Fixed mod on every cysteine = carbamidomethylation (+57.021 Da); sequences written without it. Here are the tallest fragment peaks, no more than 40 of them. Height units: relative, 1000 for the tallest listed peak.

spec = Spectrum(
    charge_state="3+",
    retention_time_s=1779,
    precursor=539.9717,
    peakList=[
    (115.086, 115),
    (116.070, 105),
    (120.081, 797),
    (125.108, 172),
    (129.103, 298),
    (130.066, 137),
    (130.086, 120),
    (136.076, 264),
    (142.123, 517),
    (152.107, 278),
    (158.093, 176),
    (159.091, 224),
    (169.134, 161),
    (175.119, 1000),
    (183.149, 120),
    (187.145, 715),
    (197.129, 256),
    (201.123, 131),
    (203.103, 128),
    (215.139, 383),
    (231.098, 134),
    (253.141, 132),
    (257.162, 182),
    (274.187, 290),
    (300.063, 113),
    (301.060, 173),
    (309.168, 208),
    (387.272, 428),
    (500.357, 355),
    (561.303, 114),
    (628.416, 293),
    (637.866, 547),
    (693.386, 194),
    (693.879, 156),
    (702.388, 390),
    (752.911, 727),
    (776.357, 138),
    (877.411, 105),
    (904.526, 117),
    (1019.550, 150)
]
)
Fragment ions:
| m/z | ion |
|---|---|
| 175.119 | y1 +R |
| 274.187 | y2 +V |
| 387.272 | y3 +I |
| 500.357 | y4 +L |
| 628.416 | y5 +Q |
| 904.526 | y7 +FE |
| 1019.550 | y8 +D |
| 637.866 | y10(2+) +VR |
| 702.388 | y11(2+) +E |
| 752.911 | y12(2+) +T |
| 215.139 | b2 +LT |
| 158.093 | y1-17 |
| 257.162 | y2-17 |
| 693.386 | y11-18(2+) |
| 693.879 | y11-17(2+) |
| 197.129 | b2-18 |
| 187.145 | a2 |
| 203.103 | int TE-28 |
| 231.098 | int TE |
| 120.081 | imm. F |
Matches:
- LTEVRDFEQLIVR (confident)
PTMs: none
Formula: C72H120N20O22
Monoisotopic mass: 1616.8886 Da
Bonds covered: 10 of 12
Precursor neutral mass: 1616.893 Da

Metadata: Sample source (organism): Nitrospira moscoviensis. Recorded for this sample: strain: M-1; genome: NZ_CP011801.1; material: cells; medium: NOB mineral salts medium with nitrite; setting: membrane bioreactor, steady state; extract: membrane protein fraction (DDM solubilised). For digestion, trypsin was used. Data acquired on Q Exactive.